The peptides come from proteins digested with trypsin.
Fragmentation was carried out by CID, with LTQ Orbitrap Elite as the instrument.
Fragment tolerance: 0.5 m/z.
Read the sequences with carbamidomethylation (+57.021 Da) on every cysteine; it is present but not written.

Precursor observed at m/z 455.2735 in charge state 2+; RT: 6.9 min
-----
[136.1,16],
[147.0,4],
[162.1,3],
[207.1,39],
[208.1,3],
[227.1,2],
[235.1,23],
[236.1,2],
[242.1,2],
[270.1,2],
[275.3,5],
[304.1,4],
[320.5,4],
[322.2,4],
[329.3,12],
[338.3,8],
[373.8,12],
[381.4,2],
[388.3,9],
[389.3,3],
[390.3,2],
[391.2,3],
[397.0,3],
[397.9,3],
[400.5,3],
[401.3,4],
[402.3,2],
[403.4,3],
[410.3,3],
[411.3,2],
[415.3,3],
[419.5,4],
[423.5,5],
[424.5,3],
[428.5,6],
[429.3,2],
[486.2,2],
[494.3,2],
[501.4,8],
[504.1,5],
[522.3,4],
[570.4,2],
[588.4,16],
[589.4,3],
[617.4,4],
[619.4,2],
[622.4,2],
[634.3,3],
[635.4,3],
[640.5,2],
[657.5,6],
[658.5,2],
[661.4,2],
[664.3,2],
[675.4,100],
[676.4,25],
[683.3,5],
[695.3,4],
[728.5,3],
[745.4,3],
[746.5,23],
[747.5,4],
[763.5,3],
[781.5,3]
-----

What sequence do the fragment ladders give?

Since the precursor at m/z 455.2735 has charge 2+, its neutral mass is 908.532 Da.

Starting from water plus a proton (19.018), the y series reads from the C-terminus:
y1 147.0: +128.0 = K/Q
y2 275.3: +128.3 = K/Q
y3 388.3: +113.0 = L/I
y4 501.4: +113.1 = L/I
y5 588.4: +87.0 = S
y6 675.4: +87.0 = S
y7 746.5: +71.1 = A
Interval from the last y ion to the full peptide (MH+): 163.0 = Y

Here is the b series, read from the N-terminus and starting from a proton (1.007):
b2 235.1: +234.1 = possibly A + Y, or F + S, or H + P, or M(+15.99) + S
b3 322.2: +87.1 = S
b5 522.3: +200.1 = possibly A + E, or L/I + S, or T + V
b6 635.4: +113.1 = L/I
b7 763.5: +128.1 = K/Q
MH+ less water exceeds the last b ion by 128.0, corresponding to K/Q

The assignment is YASSLIKK, and calculation gives its mass as 908.533 Da. Telling L from I or K from Q takes more than these masses.

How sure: very high
Fragment ions:
y1: 147.0
a2: 207.1
b2: 235.1
y2: 275.3
b3-18: 304.1
b3: 322.2
y6-18(2+): 329.3
y6(2+): 338.3
y7(2+): 373.8
y3: 388.3
y3 iso1: 389.3
b4-18: 391.2
a5: 494.3
y4: 501.4
b5: 522.3
y5-18: 570.4
y5: 588.4
y5 iso1: 589.4
b6-18: 617.4
b6: 635.4
y6-18: 657.5
y6-18 iso1: 658.5
y6: 675.4
y6 iso1: 676.4
y7-18: 728.5
b7-18: 745.4
y7: 746.5
y7 iso1: 747.5
b7: 763.5